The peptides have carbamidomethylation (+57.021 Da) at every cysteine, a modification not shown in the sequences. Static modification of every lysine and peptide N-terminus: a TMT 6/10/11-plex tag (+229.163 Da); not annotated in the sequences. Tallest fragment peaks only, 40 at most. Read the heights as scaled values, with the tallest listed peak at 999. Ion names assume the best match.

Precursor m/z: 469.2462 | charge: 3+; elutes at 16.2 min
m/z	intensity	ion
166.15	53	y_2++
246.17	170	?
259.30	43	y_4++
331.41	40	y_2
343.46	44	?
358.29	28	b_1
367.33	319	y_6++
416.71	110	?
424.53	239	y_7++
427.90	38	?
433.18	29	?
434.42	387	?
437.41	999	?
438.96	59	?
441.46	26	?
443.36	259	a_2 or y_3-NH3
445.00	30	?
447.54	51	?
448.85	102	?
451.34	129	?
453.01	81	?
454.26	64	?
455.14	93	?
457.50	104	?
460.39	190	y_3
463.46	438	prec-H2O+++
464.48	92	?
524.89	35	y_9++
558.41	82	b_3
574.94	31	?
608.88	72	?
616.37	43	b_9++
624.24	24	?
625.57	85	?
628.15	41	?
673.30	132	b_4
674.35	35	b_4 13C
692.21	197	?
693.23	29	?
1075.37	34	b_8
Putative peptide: QLSDSEGERR, probability 99%
Modifications: only the fixed ones; Error: +0.5 ppm; Intensity explained: 39%; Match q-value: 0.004; Protein match: Rootletin (Crocc, Q8CJ40); Residues: 556-565; Species: Mus musculus; Order taken from the database: L2-S3, S5-E6

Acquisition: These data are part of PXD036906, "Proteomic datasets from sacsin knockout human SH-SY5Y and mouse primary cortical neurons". Species: Mus musculus. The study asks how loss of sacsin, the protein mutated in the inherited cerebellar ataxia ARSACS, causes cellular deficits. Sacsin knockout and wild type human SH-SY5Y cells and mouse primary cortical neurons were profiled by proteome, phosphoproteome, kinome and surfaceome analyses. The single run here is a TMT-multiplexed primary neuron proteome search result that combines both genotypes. The protease used was trypsin. Fragmentation technique: CID. MS2 resolution: low (0.5 m/z tolerance).